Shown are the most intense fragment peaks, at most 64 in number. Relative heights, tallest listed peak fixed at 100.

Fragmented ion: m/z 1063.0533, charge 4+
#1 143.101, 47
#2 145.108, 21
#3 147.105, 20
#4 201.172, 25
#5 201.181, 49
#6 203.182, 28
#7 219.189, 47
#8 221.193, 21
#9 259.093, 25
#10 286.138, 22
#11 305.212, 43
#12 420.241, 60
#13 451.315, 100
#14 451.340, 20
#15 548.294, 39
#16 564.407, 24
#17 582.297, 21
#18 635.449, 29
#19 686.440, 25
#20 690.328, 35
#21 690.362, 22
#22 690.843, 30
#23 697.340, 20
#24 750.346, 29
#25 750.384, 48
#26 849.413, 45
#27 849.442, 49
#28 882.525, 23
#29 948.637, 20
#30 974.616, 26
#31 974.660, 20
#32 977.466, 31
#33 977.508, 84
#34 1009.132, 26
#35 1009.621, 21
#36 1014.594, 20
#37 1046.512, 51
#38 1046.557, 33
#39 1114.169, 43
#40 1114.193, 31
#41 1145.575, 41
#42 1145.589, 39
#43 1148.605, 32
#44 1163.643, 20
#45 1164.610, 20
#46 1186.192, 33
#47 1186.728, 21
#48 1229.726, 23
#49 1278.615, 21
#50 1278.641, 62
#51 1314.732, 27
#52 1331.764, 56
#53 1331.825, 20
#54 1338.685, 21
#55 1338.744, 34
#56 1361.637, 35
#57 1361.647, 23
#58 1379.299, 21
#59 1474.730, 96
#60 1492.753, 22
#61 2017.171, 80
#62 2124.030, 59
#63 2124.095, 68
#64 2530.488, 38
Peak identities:
ion	m/z
y1	451.315
y2	564.407
y3	635.449
y9	1331.764
y10^2+	882.525
y13	2017.171
y15^2+	1114.169
y17^2+	1186.192
y18^2+	1229.726
y21^2+	1379.299
b1	420.241
b2	548.294
b4	750.346
b5	849.413
b6	977.466
b9	1278.615
b11	1492.753
y9-NH3	1314.732
b7-H2O	1046.512
b8-H2O	1145.575
b10-H2O	1361.647
b11-H2O	1474.730
intact tag	305.212
Shortlist:
1. (+304.21)-DQSDVQSVDTIEVASGSPLPGVK(+304.21)PQQLDDAIK(+304.21), confident
Modified residues: an iTRAQ 8-plex tag on the N-terminus, an iTRAQ 8-plex tag on K23 and an iTRAQ 8-plex tag on K32
Precursor mass error: -24.8 ppm
Backbone bonds with an ion: 16 of 31
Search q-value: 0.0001
Neutral mass: 4248.184 Da
Order not fixed by the main ion series: S3-D4, S7-D9, T10-I11, E12-A14, G16-S17, P18-L19, P20-V22, P24-D29

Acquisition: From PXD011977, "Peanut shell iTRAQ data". The origin of the sample is Arachis hypogaea. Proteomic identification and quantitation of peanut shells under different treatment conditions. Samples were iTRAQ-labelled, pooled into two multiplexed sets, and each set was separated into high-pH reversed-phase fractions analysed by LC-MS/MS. Recorded for this sample: run type: fraction series; material: shell; extract: high-pH reversed-phase peptide fraction; itraq channels: mixed treatment conditions. Digestion: trypsin. Instrument for these spectra: TripleTOF 5600.